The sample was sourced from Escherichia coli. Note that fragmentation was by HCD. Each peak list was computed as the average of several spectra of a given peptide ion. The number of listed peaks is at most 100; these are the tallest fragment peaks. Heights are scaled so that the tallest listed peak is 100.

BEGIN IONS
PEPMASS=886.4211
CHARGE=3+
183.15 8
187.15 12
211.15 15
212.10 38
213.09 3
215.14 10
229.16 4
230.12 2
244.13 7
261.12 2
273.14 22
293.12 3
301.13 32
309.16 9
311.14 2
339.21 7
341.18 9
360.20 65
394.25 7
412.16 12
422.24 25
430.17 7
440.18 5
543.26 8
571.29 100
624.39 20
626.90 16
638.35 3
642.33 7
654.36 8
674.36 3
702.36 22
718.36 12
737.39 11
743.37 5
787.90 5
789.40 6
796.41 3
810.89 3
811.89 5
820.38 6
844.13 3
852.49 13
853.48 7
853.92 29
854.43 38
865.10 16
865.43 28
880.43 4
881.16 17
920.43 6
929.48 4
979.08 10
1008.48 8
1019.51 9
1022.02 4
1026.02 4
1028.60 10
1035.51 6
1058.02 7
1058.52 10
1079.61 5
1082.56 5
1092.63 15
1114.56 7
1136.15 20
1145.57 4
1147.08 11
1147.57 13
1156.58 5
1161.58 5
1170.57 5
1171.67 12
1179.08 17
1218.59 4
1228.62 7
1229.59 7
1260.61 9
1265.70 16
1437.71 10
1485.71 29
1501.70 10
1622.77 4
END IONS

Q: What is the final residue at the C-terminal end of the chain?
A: Arginine, R.

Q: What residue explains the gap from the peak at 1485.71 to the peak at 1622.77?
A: The distance between the peaks is 137.06, which fits the residue mass of histidine (H), 137.06.

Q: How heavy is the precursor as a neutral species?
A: 2656.241 Da, obtained as 3 × (m/z − 1.00728).

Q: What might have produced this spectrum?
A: {"HYEIVFMV(ox)HPDQSEQVPGMIER": "99%"}

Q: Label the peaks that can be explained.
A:
mz,ion
301.13,b2
1485.71,y13
273.14,a2
702.36,y6
1179.08,y20^2
412.16,b3-18
1058.52,y18^2 iso1
1260.61,y21^2
1008.48,y17^2
543.26,b4
1114.56,y19^2
642.33,b5
1058.02,y18^2
430.17,b3
1035.51,b8
789.40,b6
920.43,b7
811.89,y14^2
1170.57,y20-17^2
743.37,y13^2
929.48,y8
1622.77,y14
1145.57,y10
880.43,parent-18^3

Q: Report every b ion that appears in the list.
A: b2, b3, b4, b5, b6, b7 and b8.

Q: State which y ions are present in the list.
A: y6, y8, y10, y13, y14, y17, y18, y19, y20 and y21.

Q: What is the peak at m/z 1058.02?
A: m/z: 1058.02 | Ion: y18^2 | Description: the last 18 residues (VFMVHPDQSEQVPGMIER), charge 2+